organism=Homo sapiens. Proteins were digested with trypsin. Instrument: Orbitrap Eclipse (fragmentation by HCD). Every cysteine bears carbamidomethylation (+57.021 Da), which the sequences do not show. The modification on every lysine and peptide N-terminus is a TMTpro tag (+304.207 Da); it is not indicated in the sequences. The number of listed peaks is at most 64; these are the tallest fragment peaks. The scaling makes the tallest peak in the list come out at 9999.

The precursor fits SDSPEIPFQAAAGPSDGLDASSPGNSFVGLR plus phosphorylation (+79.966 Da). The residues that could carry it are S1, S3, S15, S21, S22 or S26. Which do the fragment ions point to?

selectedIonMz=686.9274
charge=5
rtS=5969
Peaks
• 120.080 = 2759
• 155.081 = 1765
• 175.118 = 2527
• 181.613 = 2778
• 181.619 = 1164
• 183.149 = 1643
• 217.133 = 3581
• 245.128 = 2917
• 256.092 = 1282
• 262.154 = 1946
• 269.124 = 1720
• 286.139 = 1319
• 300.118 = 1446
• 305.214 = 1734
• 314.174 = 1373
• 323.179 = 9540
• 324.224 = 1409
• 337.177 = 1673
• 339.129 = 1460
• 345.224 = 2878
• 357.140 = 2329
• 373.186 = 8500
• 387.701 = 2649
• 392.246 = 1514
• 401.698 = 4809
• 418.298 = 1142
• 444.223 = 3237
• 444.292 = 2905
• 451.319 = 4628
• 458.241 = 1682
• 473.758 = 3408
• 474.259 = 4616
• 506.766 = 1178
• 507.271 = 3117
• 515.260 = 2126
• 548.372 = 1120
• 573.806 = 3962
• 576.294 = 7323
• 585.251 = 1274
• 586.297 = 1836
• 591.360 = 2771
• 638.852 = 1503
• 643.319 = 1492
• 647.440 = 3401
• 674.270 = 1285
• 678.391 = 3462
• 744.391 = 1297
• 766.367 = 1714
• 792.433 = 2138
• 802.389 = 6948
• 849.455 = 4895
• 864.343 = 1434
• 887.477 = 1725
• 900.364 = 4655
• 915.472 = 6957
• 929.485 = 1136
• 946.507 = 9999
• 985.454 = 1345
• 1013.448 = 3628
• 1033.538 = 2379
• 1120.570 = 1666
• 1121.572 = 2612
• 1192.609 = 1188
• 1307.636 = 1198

The modification is located at S3, i.e. SDS(+79.97)PEIPFQAAAGPSDGLDASSPGNSFVGLR. Checked against b(1) at 392.246 and b(2) at 507.271: S3 fits, no fit for S1. Localization to S3 is in line with b(3) at 674.270, b(5) at 900.364 and b(6) at 1013.448; localization to S15 is not. Supporting ion data: b(5) at 900.364, b(6) at 1013.448 and y(11) at 1120.570. Fit: S3, not S21.

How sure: 0.99
Fragment matches:
| m/z | ion |
|---|---|
| 120.080 | imm F |
| 155.081 | internal-GP |
| 175.118 | y(1) |
| 217.133 | internal-PF-CO |
| 245.128 | internal-PF |
| 269.124 | internal-PGN |
| 286.139 | internal-DGL |
| 300.118 | internal-PSD |
| 305.214 | cleaved tag |
| 345.224 | y(3) |
| 357.140 | internal-GPSD |
| 373.186 | internal-PFQ |
| 392.246 | b(1) |
| 444.223 | internal-PFQA |
| 444.292 | y(4) |
| 473.758 | y(9)^2 |
| 507.271 | b(2) |
| 515.260 | internal-PFQAA |
| 576.294 | b(3)-H3PO4 |
| 585.251 | internal-PSDGLD |
| 586.297 | internal-PFQAAA |
| 591.360 | y(5) |
| 674.270 | b(3) |
| 678.391 | y(6) |
| 792.433 | y(7) |
| 802.389 | b(5)-H3PO4 |
| 849.455 | y(8) |
| 900.364 | b(5) |
| 915.472 | b(6)-H3PO4 |
| 929.485 | y(9)-NH3 |
| 946.507 | y(9) |
| 985.454 | a(6) |
| 1013.448 | b(6) |
| 1033.538 | y(10) |
| 1120.570 | y(11) |